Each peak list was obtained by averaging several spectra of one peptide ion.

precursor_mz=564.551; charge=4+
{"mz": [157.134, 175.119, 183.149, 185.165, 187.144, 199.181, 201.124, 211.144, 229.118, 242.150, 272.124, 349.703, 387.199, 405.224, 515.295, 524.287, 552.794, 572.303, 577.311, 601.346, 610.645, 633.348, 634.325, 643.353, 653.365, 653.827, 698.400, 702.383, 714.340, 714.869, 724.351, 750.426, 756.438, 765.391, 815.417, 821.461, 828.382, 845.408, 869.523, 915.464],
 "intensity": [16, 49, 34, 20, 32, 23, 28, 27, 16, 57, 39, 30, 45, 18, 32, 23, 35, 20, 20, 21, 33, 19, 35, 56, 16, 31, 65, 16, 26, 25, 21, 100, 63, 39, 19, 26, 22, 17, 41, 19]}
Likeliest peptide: GAILADGKTGDGC(cam)GLLLQKPDR
ID confidence: secure
Mods: carbamidomethylation on C13 | Elemental formula: C95H163N29O32S | Intensity explained: 40% | Bonds covered: 12 of 21 | Source protein: Glutamate synthase [NADPH] large chain (gltB, P09831) | Position in protein: 43-64
Identified fragments:
175.119: y1
387.199: y3
515.295: y4
643.353: y5
756.438: y6
869.523: y7
714.869: y13^2
765.391: y14^2
572.303: y16^3
915.464: y17^2
610.645: y17^3
634.325: y18^3
242.150: b3

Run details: organism=Escherichia coli. Fragment ions were generated by HCD.